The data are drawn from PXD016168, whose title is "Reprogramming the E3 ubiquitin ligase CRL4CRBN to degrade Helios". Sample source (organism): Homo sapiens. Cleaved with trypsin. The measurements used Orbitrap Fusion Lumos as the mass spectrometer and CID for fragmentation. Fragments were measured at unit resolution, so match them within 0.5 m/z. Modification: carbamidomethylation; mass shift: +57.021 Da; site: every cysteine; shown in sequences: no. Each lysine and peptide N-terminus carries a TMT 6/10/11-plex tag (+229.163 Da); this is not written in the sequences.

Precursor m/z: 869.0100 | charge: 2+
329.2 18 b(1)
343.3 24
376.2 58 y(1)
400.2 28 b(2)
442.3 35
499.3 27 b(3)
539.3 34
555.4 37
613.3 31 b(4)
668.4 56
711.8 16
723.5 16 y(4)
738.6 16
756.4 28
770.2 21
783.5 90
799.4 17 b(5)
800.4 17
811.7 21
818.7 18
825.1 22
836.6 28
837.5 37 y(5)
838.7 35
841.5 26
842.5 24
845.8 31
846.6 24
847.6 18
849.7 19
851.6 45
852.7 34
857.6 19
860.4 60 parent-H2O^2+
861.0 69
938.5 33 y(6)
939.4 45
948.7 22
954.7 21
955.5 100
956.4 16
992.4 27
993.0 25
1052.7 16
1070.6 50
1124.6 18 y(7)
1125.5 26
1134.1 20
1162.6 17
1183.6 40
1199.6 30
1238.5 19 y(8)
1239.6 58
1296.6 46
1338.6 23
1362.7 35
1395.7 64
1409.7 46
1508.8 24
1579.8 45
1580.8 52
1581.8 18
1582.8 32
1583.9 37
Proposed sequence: VAVNWTNFSLK
Confidence: high, 90%
Chemical formula: C76[13C]8H131N17[15N]2O20 | Theoretical neutral mass: 1736.0027 Da | Mass error: +1.6 ppm | Explained intensity: 17% | Cleavages seen: 8 of 10 | Protein's organism: Homo sapiens | Observed mass: 1736.005 Da | Residues whose order the peaks leave open: F8-L10